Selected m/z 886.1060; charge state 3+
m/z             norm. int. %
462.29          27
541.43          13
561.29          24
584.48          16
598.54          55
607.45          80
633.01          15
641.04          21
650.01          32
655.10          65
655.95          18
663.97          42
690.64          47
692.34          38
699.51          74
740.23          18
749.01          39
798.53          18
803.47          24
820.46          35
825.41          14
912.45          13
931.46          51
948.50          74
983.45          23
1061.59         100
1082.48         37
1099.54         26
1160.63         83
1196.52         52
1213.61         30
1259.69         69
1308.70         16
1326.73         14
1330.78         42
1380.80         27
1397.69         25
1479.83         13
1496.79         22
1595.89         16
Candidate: no reliable match
Precursor neutral mass: 2655.296 Da

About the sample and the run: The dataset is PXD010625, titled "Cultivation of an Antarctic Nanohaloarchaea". Conditions of this sample: run type: fraction series; organism: Candidatus Nanohaloarchaeum antarcticus with Halorubrum lacusprofundi (enrichment co-culture); material: cells (whole cell protein extract); extract: SDS-PAGE gel slice, in-gel trypsin digest; fraction: gel slice 95-175 kDa. Digest: trypsin. For these measurements the instrument was Orbitrap Fusion Lumos. Fragment tolerance: 0.5 m/z.